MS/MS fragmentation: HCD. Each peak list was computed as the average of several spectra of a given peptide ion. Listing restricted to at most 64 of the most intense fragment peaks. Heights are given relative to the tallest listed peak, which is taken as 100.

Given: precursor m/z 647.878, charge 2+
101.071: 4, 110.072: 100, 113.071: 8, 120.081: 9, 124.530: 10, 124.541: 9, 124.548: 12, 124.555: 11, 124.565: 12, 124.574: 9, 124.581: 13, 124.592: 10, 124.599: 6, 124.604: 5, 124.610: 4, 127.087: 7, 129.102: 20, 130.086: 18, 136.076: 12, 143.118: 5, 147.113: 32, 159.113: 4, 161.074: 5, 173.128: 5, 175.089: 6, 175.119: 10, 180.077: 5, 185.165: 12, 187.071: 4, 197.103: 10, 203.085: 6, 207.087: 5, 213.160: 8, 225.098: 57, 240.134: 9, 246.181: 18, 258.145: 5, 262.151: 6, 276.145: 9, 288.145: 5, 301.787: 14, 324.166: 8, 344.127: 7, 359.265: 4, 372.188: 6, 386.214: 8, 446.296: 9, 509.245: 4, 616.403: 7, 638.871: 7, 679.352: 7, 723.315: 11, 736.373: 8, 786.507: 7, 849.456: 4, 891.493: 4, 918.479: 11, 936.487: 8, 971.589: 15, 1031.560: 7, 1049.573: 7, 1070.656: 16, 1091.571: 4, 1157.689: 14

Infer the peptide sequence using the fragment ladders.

Charge 2+ and m/z 647.878 put the neutral mass of the precursor at 1293.741 Da.

y series, C-terminal end first, starting from the mass of water plus a proton (19.018):
y1 147.113: +128.095 = K
y2 246.181: +99.068 = V
y3 359.265: +113.084 = L/I
y4 446.296: +87.031 = S
y6 616.403: +170.107 = tentatively A + V, or G + L/I, order unknown
y8 786.507: +170.104 = tentatively A + V, or G + L/I, order unknown
y10 971.589: +185.082 = tentatively A + N, or G + Q, order unknown
y11 1070.656: +99.067 = V
y12 1157.689: +87.033 = S
Last y ion to MH+: 137.06 = H

Stepping through the b ions from the N-terminus, beginning from a proton (1.007):
b2 225.098: +224.091 = tentatively H + S, order unknown
b3 324.166: +99.068 = V
b5 509.245: +185.079 = tentatively A + N, or G + Q, order unknown
b7 679.352: +170.107 = tentatively A + V, or G + L/I, order unknown
b8 736.373: +57.021 = G
b9 849.456: +113.083 = L/I
b10 936.487: +87.031 = S
b11 1049.573: +113.086 = L/I
MH+ - H2O - last b ion: 227.17 = tentatively K + V, order unknown

What the steps support is HSV{185.079}{170.107}GLSLVK; they leave the rest open. L is written for L/I.

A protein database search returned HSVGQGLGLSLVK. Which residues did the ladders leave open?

185.079 Da is GQ, whose residues add up to 185.080.
170.107 Da is GL, whose residues add up to 170.106.
The whole peptide comes to 1293.740 Da, against 1293.741 measured.

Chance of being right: 0.99
Peak labels:
- 110.072: imm H
- 225.098: b2
- 147.113: y1
- 129.102: y1-H2O
- 130.086: y1-NH3
- 246.181: y2
- 1070.656: y11
- 971.589: y10
- 1157.689: y12
- 185.165: int LV-CO
- 918.479: b10-H2O
- 197.103: a2
- 240.134: int GLS-H2O
- 446.296: y4
- 736.373: b8
- 324.166: b3
- 936.487: b10
- 213.160: int LV
- 616.403: y6
- 786.507: y8
- 1049.573: b11
- 679.352: b7
- 1031.560: b11-H2O
- 638.871: precursor-H2O++
- 372.188: int SVGQ
- 207.087: b2-H2O
- 258.145: int GLS
- 359.265: y3
- 849.456: b9
- 509.245: b5
- 101.071: imm Q